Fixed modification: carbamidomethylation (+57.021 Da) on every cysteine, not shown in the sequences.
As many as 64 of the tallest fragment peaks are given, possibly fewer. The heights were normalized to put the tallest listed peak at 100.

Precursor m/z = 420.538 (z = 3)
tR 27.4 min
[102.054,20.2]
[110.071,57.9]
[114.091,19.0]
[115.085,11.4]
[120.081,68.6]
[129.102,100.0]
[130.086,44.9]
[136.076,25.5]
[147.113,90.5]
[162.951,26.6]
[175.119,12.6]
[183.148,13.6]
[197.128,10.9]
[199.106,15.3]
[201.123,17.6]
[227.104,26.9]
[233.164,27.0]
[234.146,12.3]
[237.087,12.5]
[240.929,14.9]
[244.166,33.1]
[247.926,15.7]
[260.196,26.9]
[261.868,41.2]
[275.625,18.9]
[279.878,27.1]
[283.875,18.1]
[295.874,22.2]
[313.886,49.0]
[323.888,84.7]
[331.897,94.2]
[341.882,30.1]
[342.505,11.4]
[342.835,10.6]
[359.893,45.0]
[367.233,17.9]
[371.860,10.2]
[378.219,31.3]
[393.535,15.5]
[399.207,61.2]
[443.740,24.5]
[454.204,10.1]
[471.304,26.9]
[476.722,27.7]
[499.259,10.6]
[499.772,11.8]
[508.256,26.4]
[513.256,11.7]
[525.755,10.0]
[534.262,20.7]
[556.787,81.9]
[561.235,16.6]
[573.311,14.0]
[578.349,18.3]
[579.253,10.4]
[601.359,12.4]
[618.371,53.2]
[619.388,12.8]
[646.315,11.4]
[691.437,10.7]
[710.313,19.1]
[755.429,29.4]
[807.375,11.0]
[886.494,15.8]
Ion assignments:
147.113 y1
244.166 y2
471.304 y4
618.371 y5
755.429 y6
378.219 y6^2
443.740 y7^2
508.256 y8^2
556.787 y9^2
129.102 y1-H2O
130.086 y1-NH3
499.259 y8-H2O^2
399.207 parent-CH4SO^3
102.054 E immonium
110.071 H immonium
120.081 F immonium
Plausible peptides:
  M(ox)PEMHFRAPK 99%
PTMs: oxidation on M1; Formula: C55H86N16O14S2; Theoretical neutral mass: 1258.5951 Da; Bonds covered: 8 of 9; Species: Homo sapiens; Residues whose order the peaks leave open: R7-A8

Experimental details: The sample under study is from Homo sapiens. Digestion was done with trypsin. Fragmentation = HCD.